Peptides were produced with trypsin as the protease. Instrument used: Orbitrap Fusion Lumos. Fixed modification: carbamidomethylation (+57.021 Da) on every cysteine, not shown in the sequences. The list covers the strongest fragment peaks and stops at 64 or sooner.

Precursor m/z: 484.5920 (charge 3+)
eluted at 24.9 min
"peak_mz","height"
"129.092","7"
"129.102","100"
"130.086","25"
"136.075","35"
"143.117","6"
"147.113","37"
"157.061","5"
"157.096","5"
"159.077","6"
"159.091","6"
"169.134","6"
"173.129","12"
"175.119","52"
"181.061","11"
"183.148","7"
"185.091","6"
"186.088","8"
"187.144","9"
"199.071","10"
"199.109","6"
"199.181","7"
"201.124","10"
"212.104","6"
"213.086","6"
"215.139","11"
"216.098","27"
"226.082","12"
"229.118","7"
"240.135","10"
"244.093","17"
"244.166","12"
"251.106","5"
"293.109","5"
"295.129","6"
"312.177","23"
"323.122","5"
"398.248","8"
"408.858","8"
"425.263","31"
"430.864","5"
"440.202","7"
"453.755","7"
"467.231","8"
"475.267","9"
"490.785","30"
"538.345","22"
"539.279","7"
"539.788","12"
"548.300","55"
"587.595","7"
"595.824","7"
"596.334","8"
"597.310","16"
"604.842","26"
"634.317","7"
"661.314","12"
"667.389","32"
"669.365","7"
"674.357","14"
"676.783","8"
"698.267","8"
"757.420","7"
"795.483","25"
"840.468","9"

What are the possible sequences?
NEIDGQKEILHR (0.99)

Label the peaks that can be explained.
y1 = 175.119, y2 = 312.177, y3 = 425.263, y4 = 538.345, y5 = 667.389, y6 = 795.483, y6^2 = 398.248, y8^2 = 490.785, y9^2 = 548.300, y10^2 = 604.842, y11^2 = 669.365, b2 = 244.093, y9-17^2 = 539.788, y10-17^2 = 596.334, b2-18 = 226.082, a2 = 216.098, GQ internal = 186.088, ID-28 internal = 201.124, ID internal = 229.118

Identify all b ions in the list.
b2.

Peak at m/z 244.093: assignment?
m/z: 244.093 | Ion: b2 | Description: the first 2 residues (NE), charge 1+

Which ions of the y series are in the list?
y1, y2, y3, y4, y5, y6, y8, y9, y10 and y11.